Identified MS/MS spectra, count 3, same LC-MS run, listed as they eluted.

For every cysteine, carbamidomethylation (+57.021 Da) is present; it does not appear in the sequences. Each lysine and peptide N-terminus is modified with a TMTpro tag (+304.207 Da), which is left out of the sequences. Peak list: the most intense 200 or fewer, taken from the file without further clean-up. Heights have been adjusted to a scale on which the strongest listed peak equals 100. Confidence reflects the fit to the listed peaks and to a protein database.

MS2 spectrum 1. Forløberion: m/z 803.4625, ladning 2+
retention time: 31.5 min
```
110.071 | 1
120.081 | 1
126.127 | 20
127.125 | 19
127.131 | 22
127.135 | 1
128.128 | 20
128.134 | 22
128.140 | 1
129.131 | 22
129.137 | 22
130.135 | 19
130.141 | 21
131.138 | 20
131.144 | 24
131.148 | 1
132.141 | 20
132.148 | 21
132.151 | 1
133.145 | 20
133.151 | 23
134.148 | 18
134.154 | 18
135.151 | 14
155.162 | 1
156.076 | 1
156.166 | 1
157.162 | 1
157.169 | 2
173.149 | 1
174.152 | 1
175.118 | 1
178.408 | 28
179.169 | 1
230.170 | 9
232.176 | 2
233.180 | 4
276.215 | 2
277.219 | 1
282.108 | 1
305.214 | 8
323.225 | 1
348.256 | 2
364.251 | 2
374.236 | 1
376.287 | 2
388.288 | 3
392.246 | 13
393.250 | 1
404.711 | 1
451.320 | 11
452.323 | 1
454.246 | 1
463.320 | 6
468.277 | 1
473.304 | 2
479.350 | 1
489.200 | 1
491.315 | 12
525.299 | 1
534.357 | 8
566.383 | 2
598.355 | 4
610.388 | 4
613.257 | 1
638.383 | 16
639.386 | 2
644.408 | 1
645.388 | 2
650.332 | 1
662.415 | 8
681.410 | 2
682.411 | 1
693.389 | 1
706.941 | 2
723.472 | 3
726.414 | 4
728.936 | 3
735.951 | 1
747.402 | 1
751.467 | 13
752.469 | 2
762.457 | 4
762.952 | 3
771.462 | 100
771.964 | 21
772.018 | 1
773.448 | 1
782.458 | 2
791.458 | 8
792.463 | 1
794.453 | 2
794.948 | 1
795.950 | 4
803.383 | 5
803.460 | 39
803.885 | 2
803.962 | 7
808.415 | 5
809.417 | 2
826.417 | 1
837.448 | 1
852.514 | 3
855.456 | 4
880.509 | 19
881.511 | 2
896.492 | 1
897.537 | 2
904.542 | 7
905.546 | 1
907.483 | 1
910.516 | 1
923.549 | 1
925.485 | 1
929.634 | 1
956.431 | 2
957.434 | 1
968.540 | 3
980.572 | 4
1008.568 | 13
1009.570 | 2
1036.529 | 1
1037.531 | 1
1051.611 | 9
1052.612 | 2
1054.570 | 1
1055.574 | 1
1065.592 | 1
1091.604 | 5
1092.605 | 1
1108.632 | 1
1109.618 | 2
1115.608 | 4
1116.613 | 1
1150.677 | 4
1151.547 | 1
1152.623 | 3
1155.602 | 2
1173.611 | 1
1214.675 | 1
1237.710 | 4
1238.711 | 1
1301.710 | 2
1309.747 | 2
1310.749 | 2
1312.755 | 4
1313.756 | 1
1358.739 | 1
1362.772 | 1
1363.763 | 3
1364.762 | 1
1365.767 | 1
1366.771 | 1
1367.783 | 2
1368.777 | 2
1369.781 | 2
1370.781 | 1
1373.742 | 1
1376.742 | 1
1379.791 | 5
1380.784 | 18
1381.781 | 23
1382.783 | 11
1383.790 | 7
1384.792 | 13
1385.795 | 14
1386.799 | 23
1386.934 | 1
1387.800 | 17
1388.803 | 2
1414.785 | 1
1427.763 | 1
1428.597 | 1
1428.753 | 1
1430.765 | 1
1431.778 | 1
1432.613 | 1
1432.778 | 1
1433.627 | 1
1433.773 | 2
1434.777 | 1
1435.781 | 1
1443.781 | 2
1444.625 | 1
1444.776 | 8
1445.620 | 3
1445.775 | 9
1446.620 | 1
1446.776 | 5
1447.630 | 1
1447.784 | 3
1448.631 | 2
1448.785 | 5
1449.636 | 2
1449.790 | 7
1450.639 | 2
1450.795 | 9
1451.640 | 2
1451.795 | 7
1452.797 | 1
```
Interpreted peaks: 451.320 [y1]; 598.355 [y2]; 726.414 [y3]; 855.456 [y4]; 968.540 [y5]; 1115.608 [y6]; 1214.675 [y7]; 392.246 [b1]; 491.315 [b2]; 638.383 [b3]; 751.467 [b4]; 880.509 [b5]; 1008.568 [b6]; 1155.602 [b7]; 534.357 [y2-CH4SO]; 662.415 [y3-CH4SO]; 791.458 [y4-CH4SO]; 837.448 [y4-H2O]; 904.542 [y5-CH4SO]; 1051.611 [y6-CH4SO]; 1150.677 [y7-CH4SO]; 473.304 [b2-H2O]; 1091.604 [b7-CH4SO]; 364.251 [a1]; 463.320 [a2]; 610.388 [a3]; 723.472 [a4]; 852.514 [a5]; 980.572 [a6]; 771.462 [precursor-CH4SO 2+]; 794.453 [precursor-H2O 2+]; 803.460 [precursor 2+]; 120.081 [imm. F]; 305.214 [cleaved tag]; 126.127 [reporter]; 127.125 [reporter]; 127.131 [reporter]; 127.135 [reporter]; 128.128 [reporter]; 128.134 [reporter]; 128.140 [reporter]; 129.131 [reporter]; 129.137 [reporter]; 130.135 [reporter]; 130.141 [reporter]; 131.138 [reporter]; 131.144 [reporter]; 131.148 [reporter]; 132.141 [reporter]; 132.148 [reporter]; 132.151 [reporter]; 133.145 [reporter]; 133.151 [reporter]; 134.148 [reporter]; 134.154 [reporter]; 135.151 [reporter]; 393.250 [b1 M+1]; 452.323 [y1 M+1]; 639.386 [b3 M+1]; 752.469 [b4 M+1]; 771.964 [precursor-CH4SO 2+ M+1]; 792.463 [y4-CH4SO M+1]; 794.948 [precursor-H2O 2+ M+1]; 803.962 [precursor 2+ M+1]; 881.511 [b5 M+1]; 905.546 [y5-CH4SO M+1]; 1009.570 [b6 M+1]; 1052.612 [y6-CH4SO M+1]; 1092.605 [b7-CH4SO M+1]; 1116.613 [y6 M+1]
Best candidate: SVFLEQM[Oxidation]K (confidence 99%)
Monoisotopic mass: 1604.9093 Da
Bonds covered: 7 of 7
Protein's organism: Homo sapiens
Order not fixed by the main ion series: none

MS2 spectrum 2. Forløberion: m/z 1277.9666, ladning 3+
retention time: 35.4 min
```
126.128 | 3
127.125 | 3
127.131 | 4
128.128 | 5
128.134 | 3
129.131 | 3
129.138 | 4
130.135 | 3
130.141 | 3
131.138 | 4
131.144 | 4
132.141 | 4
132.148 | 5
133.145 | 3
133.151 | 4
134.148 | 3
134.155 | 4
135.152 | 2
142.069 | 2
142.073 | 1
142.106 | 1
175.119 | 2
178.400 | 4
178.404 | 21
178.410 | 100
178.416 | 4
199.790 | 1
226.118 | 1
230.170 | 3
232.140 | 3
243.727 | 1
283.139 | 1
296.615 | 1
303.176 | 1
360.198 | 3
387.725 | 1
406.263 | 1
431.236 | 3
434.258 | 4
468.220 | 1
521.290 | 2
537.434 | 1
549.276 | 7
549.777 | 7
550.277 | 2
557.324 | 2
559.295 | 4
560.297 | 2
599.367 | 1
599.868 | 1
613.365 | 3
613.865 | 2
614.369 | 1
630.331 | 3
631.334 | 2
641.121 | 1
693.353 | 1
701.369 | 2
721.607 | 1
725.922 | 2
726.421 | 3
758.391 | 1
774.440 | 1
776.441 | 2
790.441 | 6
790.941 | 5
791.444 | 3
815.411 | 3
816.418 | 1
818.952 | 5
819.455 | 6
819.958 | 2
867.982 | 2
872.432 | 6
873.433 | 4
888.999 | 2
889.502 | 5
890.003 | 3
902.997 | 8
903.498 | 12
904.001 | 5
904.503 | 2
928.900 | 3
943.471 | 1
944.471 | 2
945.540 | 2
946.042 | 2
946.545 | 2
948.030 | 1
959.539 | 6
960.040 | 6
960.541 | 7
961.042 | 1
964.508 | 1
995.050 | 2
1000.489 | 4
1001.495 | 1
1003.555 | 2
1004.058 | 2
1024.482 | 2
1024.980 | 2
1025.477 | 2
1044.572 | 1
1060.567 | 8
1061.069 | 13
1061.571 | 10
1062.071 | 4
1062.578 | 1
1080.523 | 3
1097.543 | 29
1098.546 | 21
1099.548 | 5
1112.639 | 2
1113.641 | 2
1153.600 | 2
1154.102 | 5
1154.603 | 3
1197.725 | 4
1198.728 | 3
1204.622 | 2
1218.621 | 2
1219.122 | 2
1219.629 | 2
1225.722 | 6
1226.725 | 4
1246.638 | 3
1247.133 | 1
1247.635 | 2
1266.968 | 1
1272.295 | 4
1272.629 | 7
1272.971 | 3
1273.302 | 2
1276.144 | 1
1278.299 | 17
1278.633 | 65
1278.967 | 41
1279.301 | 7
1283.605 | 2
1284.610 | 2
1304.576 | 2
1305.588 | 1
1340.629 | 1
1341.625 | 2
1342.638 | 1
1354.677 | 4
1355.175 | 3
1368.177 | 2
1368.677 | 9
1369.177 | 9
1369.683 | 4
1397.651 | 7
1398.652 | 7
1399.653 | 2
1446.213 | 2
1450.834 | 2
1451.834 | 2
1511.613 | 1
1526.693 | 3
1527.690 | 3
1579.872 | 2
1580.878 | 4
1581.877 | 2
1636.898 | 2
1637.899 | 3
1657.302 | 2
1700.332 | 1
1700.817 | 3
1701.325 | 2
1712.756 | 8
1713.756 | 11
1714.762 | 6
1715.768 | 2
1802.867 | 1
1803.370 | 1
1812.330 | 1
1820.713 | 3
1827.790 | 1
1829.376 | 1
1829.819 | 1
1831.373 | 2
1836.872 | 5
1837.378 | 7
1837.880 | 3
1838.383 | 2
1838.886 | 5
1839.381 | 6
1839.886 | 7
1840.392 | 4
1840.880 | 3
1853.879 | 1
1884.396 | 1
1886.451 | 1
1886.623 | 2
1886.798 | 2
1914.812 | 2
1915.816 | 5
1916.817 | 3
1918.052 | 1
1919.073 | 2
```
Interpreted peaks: 175.119 [y1]; 232.140 [y2]; 303.176 [y3]; 360.198 [y4]; 431.236 [y5]; 559.295 [y7]; 630.331 [y8]; 701.369 [y9]; 758.391 [y10]; 815.411 [y11]; 872.432 [y12]; 943.471 [y13]; 1000.489 [y14]; 1097.543 [y15]; 549.276 [y15 2+]; 1283.605 [y17]; 1340.629 [y18]; 1397.651 [y19]; 1526.693 [y20]; 1712.756 [y22]; 1827.790 [y23]; 1914.812 [y24]; 434.258 [b1]; 521.290 [b2]; 774.440 [b4]; 387.725 [b4 2+]; 1112.639 [b7]; 1225.722 [b8]; 613.365 [b8 2+]; 1450.834 [b11]; 725.922 [b11 2+]; 1579.872 [b12]; 790.441 [b12 2+]; 1636.898 [b13]; 818.952 [b13 2+]; 902.997 [b15 2+]; 959.539 [b16 2+]; 1060.567 [b18 2+]; 1153.600 [b20 2+]; 1246.638 [b22 2+]; 1368.177 [b25 2+]; 1829.376 [b39 2+]; 1080.523 [y15-NH3]; 1657.302 [b34-NH3 2+]; 406.263 [a1]; 1197.725 [a8]; 1272.295 [precursor-NH3 3+]; 226.118 [internal PGA]; 283.139 [internal PGAG]; 126.128 [reporter]; 127.125 [reporter]; 127.131 [reporter]; 128.128 [reporter]; 128.134 [reporter]; 129.131 [reporter]; 129.138 [reporter]; 130.135 [reporter]; 130.141 [reporter]; 131.138 [reporter]; 131.144 [reporter]; 132.141 [reporter]; 132.148 [reporter]; 133.145 [reporter]; 133.151 [reporter]; 134.148 [reporter]; 134.155 [reporter]; 135.152 [reporter]; 549.777 [y15 2+ M+1]; 550.277 [y15 2+ M+2]; 560.297 [y7 M+1]; 613.865 [b8 2+ M+1]; 614.369 [b8 2+ M+2]; 631.334 [y8 M+1]; 790.941 [b12 2+ M+1]; 791.444 [b12 2+ M+2]; 816.418 [y11 M+1]; 819.455 [b13 2+ M+1]; 819.958 [b13 2+ M+2]; 873.433 [y12 M+1]; 903.498 [b15 2+ M+1]; 904.001 [b15 2+ M+2]; 904.503 [b15 2+ M+3]; 960.040 [b16 2+ M+1]; 960.541 [b16 2+ M+2]; 961.042 [b16 2+ M+3]; 1001.495 [y14 M+1]; 1061.069 [b18 2+ M+1]; 1061.571 [b18 2+ M+2]; 1062.071 [b18 2+ M+3]; 1098.546 [y15 M+1]; 1099.548 [y15 M+2]; 1113.641 [b7 M+1]; 1154.102 [b20 2+ M+1]; 1154.603 [b20 2+ M+2]; 1198.728 [a8 M+1]; 1226.725 [b8 M+1]; 1247.133 [b22 2+ M+1]; 1247.635 [b22 2+ M+2]; 1272.629 [precursor-NH3 3+ M+1]; 1272.971 [precursor-NH3 3+ M+2]; 1273.302 [precursor-NH3 3+ M+3]; 1284.610 [y17 M+1]; 1341.625 [y18 M+1]; 1342.638 [y18 M+2]; 1398.652 [y19 M+1]; 1399.653 [y19 M+2]; 1451.834 [b11 M+1]; 1527.690 [y20 M+1]; 1580.878 [b12 M+1]; 1581.877 [b12 M+2]; 1637.899 [b13 M+1]; 1713.756 [y22 M+1]; 1714.762 [y22 M+2]; 1715.768 [y22 M+3]; 1915.816 [y24 M+1]; 1916.817 [y24 M+2]
Best candidate: ESPRPLQLPGAEGPAISDGEEGGGEPGAGGGAAGAAGAGR (confidence 99%)
Monoisotopic mass: 3830.8744 Da
Bonds covered: 30 of 39
Protein's organism: Homo sapiens
Order not fixed by the main ion series: P3-R4, P5-Q7, P9-A11, P14-A15, G19-E20, G24-E25, G34-A35

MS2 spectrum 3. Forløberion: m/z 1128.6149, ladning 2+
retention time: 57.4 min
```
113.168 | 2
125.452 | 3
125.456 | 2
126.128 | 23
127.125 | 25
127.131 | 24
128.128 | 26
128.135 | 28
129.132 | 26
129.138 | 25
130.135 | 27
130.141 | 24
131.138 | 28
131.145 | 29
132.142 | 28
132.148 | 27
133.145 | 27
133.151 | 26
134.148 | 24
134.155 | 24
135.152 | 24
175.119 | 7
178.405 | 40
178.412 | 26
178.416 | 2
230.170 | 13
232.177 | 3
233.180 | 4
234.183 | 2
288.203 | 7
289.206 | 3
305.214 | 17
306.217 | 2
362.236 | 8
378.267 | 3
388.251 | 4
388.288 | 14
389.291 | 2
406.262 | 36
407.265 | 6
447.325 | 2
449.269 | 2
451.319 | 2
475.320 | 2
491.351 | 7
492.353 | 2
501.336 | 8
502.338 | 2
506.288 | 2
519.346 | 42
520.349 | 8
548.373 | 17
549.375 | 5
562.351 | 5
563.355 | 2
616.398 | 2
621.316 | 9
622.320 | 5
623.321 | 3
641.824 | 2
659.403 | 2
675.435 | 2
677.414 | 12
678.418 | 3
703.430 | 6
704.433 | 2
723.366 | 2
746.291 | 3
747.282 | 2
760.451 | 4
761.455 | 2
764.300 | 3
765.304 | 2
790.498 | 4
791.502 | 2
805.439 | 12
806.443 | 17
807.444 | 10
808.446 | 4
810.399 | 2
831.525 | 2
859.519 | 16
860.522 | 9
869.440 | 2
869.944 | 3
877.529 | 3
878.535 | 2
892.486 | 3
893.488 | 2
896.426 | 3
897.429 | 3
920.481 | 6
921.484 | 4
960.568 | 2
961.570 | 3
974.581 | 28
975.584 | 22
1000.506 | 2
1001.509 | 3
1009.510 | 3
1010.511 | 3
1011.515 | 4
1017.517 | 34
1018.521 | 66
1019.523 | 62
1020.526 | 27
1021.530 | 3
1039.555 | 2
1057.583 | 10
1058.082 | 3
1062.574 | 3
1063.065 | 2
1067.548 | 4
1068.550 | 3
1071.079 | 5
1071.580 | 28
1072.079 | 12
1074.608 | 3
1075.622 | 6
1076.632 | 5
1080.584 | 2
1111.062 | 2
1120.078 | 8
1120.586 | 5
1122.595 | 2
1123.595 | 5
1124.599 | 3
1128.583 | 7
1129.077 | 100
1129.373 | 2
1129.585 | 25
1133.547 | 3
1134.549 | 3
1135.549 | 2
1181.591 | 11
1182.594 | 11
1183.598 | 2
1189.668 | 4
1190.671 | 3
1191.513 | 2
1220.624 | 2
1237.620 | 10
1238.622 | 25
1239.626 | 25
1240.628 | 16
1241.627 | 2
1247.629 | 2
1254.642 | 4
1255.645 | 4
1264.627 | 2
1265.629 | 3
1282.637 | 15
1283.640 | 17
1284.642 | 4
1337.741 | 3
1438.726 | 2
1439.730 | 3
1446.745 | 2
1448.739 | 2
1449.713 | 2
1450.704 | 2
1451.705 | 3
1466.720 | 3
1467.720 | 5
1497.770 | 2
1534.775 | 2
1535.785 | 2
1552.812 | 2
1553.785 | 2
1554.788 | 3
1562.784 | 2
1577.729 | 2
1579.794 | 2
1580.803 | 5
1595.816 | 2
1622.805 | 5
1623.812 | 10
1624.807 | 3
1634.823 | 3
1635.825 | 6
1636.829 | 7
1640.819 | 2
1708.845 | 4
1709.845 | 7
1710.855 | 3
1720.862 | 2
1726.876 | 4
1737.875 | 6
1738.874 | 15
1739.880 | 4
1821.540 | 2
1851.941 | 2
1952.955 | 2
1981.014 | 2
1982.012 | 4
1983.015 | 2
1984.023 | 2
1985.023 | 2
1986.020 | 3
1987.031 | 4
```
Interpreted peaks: 548.373 [y2]; 677.414 [y3]; 790.498 [y4]; 877.529 [y5]; 974.581 [y6]; 1075.622 [y7]; 1189.668 [y8]; 1553.785 [y11]; 1640.819 [y12]; 1737.875 [y13]; 869.440 [y13 2+]; 406.262 [b1]; 519.346 [b2]; 616.398 [b3]; 703.430 [b4]; 760.451 [b5]; 920.481 [b6]; 1067.548 [b7]; 1181.591 [b8]; 1282.637 [b9]; 1466.720 [b11]; 1579.794 [b12]; 1708.845 [b13]; 1071.079 [b14 2+]; 659.403 [y3-H2O]; 859.519 [y5-H2O]; 1622.805 [y12-H2O]; 1623.812 [y12-NH3]; 1720.862 [y13-NH3]; 501.336 [b2-H2O]; 1264.627 [b9-H2O]; 1562.784 [b12-NH3]; 1062.574 [b14-NH3 2+]; 378.267 [a1]; 491.351 [a2]; 675.435 [a4]; 892.486 [a6]; 1039.555 [a7]; 1254.642 [a9]; 1438.726 [a11]; 305.214 [cleaved tag]; 126.128 [reporter]; 127.125 [reporter]; 127.131 [reporter]; 128.128 [reporter]; 128.135 [reporter]; 129.132 [reporter]; 129.138 [reporter]; 130.135 [reporter]; 130.141 [reporter]; 131.138 [reporter]; 131.145 [reporter]; 132.142 [reporter]; 132.148 [reporter]; 133.145 [reporter]; 133.151 [reporter]; 134.148 [reporter]; 134.155 [reporter]; 135.152 [reporter]; 306.217 [cleaved tag M+1]; 407.265 [b1 M+1]; 492.353 [a2 M+1]; 502.338 [b2-H2O M+1]; 520.349 [b2 M+1]; 549.375 [y2 M+1]; 678.418 [y3 M+1]; 704.433 [b4 M+1]; 761.455 [b5 M+1]; 791.502 [y4 M+1]; 860.522 [y5-H2O M+1]; 869.944 [y13 2+ M+1]; 878.535 [y5 M+1]; 893.488 [a6 M+1]; 921.484 [b6 M+1]; 975.584 [y6 M+1]; 1068.550 [b7 M+1]; 1076.632 [y7 M+1]; 1182.594 [b8 M+1]; 1183.598 [b8 M+2]; 1190.671 [y8 M+1]; 1255.645 [a9 M+1]; 1265.629 [b9-H2O M+1]; 1283.640 [b9 M+1]; 1284.642 [b9 M+2]; 1467.720 [b11 M+1]; 1554.788 [y11 M+1]; 1624.807 [y12-NH3 M+1]; 1709.845 [b13 M+1]; 1710.855 [b13 M+2]
Best candidate: TLPSGCFNTPSIEKP (confidence 99%)
Monoisotopic mass: 2255.2117 Da
Bonds covered: 14 of 14
Protein's organism: Homo sapiens
Order not fixed by the main ion series: none

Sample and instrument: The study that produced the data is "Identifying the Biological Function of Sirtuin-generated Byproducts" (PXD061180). Organism of origin: Homo sapiens. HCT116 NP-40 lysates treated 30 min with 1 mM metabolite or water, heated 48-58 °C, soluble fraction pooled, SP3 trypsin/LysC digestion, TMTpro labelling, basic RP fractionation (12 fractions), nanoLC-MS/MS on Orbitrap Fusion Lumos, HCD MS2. Peptides were generated by digestion with trypsin. Mass spectrometer Orbitrap Fusion Lumos, fragmentation HCD.